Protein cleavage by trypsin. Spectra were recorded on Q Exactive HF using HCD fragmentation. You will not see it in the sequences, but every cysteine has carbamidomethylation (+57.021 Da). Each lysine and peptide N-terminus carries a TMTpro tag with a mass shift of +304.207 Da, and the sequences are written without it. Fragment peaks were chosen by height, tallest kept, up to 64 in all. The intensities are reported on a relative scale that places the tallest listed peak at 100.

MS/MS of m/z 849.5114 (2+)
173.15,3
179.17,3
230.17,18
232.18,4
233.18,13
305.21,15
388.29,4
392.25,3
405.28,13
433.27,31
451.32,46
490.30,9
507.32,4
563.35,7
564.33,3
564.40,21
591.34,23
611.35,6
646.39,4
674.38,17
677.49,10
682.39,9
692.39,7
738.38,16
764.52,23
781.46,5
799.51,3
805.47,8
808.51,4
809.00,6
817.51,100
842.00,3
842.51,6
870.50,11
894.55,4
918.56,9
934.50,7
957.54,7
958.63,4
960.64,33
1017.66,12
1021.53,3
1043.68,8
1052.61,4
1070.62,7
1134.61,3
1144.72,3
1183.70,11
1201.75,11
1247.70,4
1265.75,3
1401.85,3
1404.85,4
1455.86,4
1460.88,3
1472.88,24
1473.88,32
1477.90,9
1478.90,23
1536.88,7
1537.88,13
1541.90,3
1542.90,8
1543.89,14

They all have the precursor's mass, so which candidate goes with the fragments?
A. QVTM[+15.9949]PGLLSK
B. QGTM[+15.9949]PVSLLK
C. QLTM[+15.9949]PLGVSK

B

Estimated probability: 99%
Assigned peaks:
- p-64^2, 817.51
- y1, 451.32
- y6, 960.64
- b1, 433.27
- b3, 591.34
- y4, 764.52
- y2, 564.40
- b4-64, 674.38
- b4, 738.38
- whole tag, 305.21
- a1, 405.28
- b6-64, 870.50
- y9-64, 1201.75
- b9-64, 1183.70
- y3, 677.49
- b2, 490.30
- y7-64, 1043.68
- b8-64, 1070.62
- b7-64, 957.54
- a3, 563.35
- b6, 934.50
- b9, 1247.70
- b7, 1021.53
- b8, 1134.61
- y8-64, 1144.72
- y9, 1265.75